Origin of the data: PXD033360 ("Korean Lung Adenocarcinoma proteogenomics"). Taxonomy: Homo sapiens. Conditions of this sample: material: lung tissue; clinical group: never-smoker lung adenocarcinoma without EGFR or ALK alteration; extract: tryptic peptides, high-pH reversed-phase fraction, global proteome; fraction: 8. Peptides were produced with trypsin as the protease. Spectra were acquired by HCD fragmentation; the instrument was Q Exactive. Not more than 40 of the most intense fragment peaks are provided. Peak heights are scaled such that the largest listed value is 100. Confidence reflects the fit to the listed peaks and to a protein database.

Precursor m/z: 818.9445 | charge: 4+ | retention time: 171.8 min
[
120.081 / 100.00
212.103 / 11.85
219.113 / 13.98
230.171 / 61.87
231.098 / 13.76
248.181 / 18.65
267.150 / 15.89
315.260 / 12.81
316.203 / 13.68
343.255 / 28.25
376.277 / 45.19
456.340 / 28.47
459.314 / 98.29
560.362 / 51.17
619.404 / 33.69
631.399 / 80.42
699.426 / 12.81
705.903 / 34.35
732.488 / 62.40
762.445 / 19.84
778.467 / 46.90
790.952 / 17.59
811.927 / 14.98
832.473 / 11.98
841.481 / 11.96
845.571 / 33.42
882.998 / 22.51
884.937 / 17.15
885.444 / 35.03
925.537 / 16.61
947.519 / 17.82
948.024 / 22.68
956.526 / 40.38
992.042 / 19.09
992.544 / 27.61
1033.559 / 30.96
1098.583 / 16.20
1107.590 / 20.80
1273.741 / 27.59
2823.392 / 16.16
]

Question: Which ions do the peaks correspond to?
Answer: 376.277 y1 +K(tmt), 885.444 y22(3+), 343.255 b1 +(tmt)-I, 456.340 b2 +L, 619.404 b3 +Y, 732.488 b4 +L, 845.571 b5 +I, 1273.741 b9, 705.903 b10(2+) +H, 762.445 b11(2+) +L, 790.952 b12(2+) +G, 841.481 b13(2+) +T, 956.526 b15(2+) +TE, 992.042 b16(2+) +A, 459.314 y2-H2O, 560.362 y3-CH4SO, 631.399 y4-CH4SO, 778.467 y5-CH4SO, 925.537 y6-CH4SO, 832.473 b13-H2O(2+), 882.998 b14-H2O(2+), 947.519 b15-H2O(2+), 1033.559 b17-H2O(2+), 1098.583 b18-NH3(2+), 315.260 a1, 219.113 internal-AF, 231.098 internal-TE, 120.081 imm. F, 230.171 intact tag, 948.024 b15-H2O(2+) M+1, 992.544 b16(2+) M+1

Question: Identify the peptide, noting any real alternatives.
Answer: (tmt)-ILYLINQGEHLGTTEATEAFFAM(ox)TK(tmt)
Confidence in the match: 0.90
Next best: -

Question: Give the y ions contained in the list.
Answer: y1 and y22.